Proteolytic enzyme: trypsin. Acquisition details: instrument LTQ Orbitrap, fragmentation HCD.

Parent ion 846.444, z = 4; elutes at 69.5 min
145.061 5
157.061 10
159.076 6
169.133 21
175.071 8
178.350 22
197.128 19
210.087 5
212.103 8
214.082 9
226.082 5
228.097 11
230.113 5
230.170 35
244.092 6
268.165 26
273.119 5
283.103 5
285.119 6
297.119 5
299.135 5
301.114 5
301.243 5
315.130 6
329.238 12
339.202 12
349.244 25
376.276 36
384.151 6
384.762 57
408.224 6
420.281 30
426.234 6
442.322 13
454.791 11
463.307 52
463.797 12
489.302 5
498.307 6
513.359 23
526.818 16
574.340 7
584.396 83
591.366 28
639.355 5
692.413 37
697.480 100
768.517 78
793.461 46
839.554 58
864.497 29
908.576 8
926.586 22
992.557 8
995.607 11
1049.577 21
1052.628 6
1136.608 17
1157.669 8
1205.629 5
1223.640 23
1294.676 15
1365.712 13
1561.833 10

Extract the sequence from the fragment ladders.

The precursor at m/z 846.444, charge 4+, has a neutral mass of 3381.747 Da.

The y series goes from the C-terminus, and its starting value is water plus a proton (19.018):
y1 376.276: +357.258 = K(+229.16)
y2 463.307: +87.031 = S
y3 591.366: +128.059 = Q
y4 692.413: +101.047 = T
y5 793.461: +101.048 = T
y6 864.497: +71.036 = A
y7 992.557: +128.060 = Q
y8 1049.577: +57.020 = G
y9 1136.608: +87.031 = S
y10 1223.640: +87.032 = S
y11 1294.676: +71.036 = A
y12 1365.712: +71.036 = A
y14 1561.833: +196.121 = perhaps P + V (order unknown)
Taking the last y ion from MH+ leaves 1820.92 = a gap of unknown composition

b fragments, read from the N-terminus, starting with one proton (1.007):
b1 329.238: +328.231 = V with the terminal +229.16
b2 442.322: +113.084 = L/I
b3 513.359: +71.037 = A
b4 584.396: +71.037 = A
b5 697.480: +113.084 = L/I
b6 768.517: +71.037 = A
b7 839.554: +71.037 = A
b8 926.586: +87.032 = S
b ion 1157.669: +231.083 = perhaps A + C(+57.02) (order unknown)

Joining the ladders at b 1157.669 and y 1561.833: 664.26 = a gap of unknown composition

The steps fix [+229.1629]-VLAALAAS{231.083}{664.26}{196.121}AASSGQATTQSK[+229.1629], where a mass stands for residues that they leave open. Leu and Ile weigh the same, so both are written L.

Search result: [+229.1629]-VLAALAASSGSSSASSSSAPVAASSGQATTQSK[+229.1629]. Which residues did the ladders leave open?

The gap of 231.083 is SGS, calculated 231.086.
The gap of 664.26 is SSASSSSA, calculated 664.266.
The gap of 196.121 is PV, calculated 196.121.
Its calculated mass is 3381.763 Da, and the precursor gives 3381.747.

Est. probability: 99%
Marked peaks:
145.061	SG internal
157.061	SS-H2O internal
159.076	AS internal
169.133	PV-CO internal
175.071	SS internal
197.128	PV internal
212.103	TQ-H2O internal
230.113	TQ internal
230.170	intact tag
268.165	APV internal
273.119	SGQ internal
301.243	a1
329.238	b1
339.202	APVA internal
376.276	y1
426.234	PVAAS internal
442.322	b2
463.307	y2
513.359	b3
574.340	y3-NH3
584.396	b4
591.366	y3
692.413	y4
697.480	b5
768.517	b6
793.461	y5
839.554	b7
864.497	y6
908.576	b8-H2O
926.586	b8
992.557	y7
995.607	b9-H2O
1049.577	y8
1052.628	b10-H2O
1136.608	y9
1157.669	b11
1205.629	y10-H2O
1223.640	y10
1294.676	y11
1365.712	y12
1561.833	y14